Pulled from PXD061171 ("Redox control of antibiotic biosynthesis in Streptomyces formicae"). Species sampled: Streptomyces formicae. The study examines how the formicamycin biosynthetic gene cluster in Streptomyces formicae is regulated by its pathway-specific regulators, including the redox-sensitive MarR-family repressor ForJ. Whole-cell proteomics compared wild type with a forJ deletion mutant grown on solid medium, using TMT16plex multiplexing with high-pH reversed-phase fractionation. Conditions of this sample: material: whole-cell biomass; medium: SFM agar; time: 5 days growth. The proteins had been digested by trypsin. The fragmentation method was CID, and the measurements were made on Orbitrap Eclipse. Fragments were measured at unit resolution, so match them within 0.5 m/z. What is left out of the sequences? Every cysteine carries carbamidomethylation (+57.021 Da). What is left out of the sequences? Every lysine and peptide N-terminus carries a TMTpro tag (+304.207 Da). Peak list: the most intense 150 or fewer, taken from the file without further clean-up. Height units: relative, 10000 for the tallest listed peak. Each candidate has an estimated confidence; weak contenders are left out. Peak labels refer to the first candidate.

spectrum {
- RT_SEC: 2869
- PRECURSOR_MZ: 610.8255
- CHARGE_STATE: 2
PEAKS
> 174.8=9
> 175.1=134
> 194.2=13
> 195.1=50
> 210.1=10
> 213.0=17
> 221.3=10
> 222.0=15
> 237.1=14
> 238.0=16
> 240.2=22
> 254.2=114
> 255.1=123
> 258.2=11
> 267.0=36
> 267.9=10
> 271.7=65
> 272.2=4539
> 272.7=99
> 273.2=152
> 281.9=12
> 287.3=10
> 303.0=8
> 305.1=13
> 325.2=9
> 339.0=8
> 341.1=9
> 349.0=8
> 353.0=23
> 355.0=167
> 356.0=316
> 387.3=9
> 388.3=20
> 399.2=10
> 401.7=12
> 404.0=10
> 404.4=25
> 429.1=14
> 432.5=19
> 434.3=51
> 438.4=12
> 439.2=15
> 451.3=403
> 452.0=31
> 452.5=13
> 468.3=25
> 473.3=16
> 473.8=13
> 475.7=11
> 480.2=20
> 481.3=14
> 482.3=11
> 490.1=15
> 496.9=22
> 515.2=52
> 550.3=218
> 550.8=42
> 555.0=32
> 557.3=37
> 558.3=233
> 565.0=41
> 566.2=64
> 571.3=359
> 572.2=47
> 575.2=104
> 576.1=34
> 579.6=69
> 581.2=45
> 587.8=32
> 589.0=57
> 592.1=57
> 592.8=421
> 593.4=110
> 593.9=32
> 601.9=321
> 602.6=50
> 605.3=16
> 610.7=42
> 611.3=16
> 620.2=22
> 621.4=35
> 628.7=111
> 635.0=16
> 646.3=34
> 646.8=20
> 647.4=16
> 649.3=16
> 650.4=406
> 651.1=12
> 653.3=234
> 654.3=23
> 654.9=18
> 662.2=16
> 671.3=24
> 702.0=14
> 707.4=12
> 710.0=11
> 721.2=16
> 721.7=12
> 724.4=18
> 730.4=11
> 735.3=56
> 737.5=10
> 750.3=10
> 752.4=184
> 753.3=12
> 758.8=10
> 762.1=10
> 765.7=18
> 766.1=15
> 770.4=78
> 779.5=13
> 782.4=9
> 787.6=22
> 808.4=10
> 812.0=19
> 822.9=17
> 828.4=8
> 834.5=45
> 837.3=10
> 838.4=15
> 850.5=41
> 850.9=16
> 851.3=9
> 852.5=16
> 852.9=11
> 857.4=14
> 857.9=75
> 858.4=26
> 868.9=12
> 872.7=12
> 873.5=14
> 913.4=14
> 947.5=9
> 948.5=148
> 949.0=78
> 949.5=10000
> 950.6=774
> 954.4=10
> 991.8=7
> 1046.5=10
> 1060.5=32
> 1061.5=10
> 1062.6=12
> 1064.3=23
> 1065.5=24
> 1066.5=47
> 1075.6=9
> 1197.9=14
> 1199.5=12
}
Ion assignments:
- y2 +PR, 272.2
- y5 +ALD, 571.3
- b3 +ETD, 650.4
- b6 +ALD, 949.5
- precursor-18^2, 601.9
- y5 isotope, 572.2
- b6 isotope, 950.6
Peptide candidates:
* ETDALDPR	0.90
Formula: C45[13C]7H86N12[15N]2O19
Monoisotopic mass: 1219.6369 Da
Backbone bonds with an ion: 2 of 7